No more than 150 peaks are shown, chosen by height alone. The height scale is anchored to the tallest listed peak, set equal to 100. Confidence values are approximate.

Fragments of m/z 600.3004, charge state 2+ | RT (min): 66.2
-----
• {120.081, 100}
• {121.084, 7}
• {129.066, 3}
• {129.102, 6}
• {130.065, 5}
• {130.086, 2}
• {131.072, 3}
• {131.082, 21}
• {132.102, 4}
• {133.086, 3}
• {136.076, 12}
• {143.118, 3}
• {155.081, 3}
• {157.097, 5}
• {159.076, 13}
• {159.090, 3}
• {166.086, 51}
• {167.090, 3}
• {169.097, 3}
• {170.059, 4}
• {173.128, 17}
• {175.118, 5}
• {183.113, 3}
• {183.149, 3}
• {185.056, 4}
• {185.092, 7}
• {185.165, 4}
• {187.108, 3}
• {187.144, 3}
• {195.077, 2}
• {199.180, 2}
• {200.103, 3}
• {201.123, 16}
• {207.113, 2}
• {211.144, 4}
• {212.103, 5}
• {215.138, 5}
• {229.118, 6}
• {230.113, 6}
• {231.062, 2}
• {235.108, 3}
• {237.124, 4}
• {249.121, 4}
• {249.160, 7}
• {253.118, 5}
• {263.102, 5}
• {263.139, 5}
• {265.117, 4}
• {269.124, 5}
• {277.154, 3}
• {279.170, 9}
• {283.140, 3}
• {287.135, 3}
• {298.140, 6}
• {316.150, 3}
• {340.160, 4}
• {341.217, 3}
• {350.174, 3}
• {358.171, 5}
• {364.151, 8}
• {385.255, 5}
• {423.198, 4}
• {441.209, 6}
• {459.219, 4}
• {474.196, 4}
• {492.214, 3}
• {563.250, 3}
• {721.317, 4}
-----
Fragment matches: y(1) +F = 166.086, y(2) +L = 279.170, b(2) +SA = 159.076, b(3) +A = 230.113, b(4) +G = 287.135, b(5) +A = 358.171, b(6) +T = 459.219, b(8) +FD = 721.317, b(3)-H2O = 212.103, b(4)-H2O = 269.124, b(5)-H2O = 340.160, b(6)-H2O = 441.209, a(2) = 131.082, internal-AG = 129.066, internal-LS-CO = 173.128, internal-LS-H2O = 183.113, internal-AAG = 200.103, internal-LS = 201.123, internal-DL = 229.118, internal-FD-CO = 235.108, internal-TF = 249.121, internal-FD = 263.102, internal-DLS-H2O = 298.140, internal-DLS = 316.150, internal-TFD = 364.151, imm. F = 120.081, imm. F isotope = 121.084, y(1) isotope = 167.090
Proposed sequence: SAAGATFDLSLF
Confidence in the match: 0.99
Molecular formula: C55H82N12O18; Mass error: -0.6 ppm; Matched intensity: 67%; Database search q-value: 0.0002; From protein: Mitochondrial import receptor subunit TOM22 homolog (Tomm22, Q9CPQ3); Precursor neutral mass: 1198.586 Da; Peptide ends: one end was not made by the enzyme

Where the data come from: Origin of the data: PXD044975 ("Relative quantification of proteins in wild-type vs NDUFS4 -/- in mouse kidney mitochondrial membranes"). The sample was obtained from Mus musculus. Recorded for this sample: material: kidney mitochondrial membranes; genotype: Ndufs4 knockout (-/-); health: Leigh syndrome model; time: age 4-5 weeks. Digestion of the proteins employed trypsin. Measured on Q Exactive HF (HCD).